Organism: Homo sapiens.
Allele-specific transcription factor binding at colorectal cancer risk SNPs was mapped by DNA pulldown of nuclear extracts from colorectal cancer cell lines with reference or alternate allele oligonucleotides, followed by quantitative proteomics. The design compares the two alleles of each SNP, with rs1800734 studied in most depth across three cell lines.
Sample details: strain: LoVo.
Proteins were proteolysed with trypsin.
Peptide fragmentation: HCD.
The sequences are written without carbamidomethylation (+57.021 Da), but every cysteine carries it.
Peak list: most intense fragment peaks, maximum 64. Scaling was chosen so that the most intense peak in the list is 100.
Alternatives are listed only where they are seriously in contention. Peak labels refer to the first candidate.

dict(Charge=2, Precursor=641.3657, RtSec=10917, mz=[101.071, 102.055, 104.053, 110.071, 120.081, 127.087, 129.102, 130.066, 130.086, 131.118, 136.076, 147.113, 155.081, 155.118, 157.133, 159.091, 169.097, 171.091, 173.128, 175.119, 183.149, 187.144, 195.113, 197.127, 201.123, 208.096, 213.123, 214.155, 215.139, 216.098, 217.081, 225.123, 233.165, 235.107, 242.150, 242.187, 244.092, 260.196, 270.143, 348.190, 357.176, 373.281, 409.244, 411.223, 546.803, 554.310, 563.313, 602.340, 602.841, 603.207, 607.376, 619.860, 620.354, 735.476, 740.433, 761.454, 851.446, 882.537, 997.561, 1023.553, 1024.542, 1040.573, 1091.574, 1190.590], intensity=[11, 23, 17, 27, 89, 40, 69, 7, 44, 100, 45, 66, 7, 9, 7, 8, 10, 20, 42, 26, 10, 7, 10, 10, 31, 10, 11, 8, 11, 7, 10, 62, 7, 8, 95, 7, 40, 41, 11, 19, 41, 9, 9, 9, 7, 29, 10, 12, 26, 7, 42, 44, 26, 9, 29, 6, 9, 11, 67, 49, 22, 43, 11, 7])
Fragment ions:
mz,ion
147.113,y1
260.196,y2
373.281,y3
607.376,y5
735.476,y6
882.537,y7
997.561,y8
563.313,y9++
130.086,y1-NH3
242.187,y2-H2O
554.310,y9-H2O++
129.102,a1
348.190,SFL internal
101.071,Imm-Q
120.081,Imm-F
First choice: (+43.01)-LQDFKSFLLK
Match confidence: 0.65
Alternatives: LQDFK(+43.01)SFLLK (0.35)
Taxon: Homo sapiens
Precursor neutral mass: 1280.717 Da